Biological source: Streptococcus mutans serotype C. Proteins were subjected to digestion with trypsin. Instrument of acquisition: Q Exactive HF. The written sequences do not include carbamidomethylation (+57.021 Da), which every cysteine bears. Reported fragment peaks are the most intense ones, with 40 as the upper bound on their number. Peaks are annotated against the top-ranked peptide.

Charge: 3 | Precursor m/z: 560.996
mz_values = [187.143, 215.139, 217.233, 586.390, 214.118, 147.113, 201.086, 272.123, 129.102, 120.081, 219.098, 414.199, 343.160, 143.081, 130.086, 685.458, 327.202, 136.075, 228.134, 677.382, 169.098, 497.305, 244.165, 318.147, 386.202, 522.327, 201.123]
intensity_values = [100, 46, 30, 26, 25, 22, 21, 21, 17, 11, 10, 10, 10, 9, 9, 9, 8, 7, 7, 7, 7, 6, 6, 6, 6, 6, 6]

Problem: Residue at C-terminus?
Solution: Lysine, written K.

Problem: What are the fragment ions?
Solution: {"y1-H2O": 129.10, "y1-NH3": 130.09, "y1": 147.11, "y3++": 187.14, "int. VN": 214.12, "b2": 215.14, "int. QV": 228.13, "y4++": 244.17, "int. QVV": 327.20, "b5": 522.33, "y5": 586.39, "y12++": 677.38, "y6": 685.46}

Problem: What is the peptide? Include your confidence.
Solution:
1. TILPPMTNQVVNLIK: 0.99

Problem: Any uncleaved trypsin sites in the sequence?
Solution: Zero.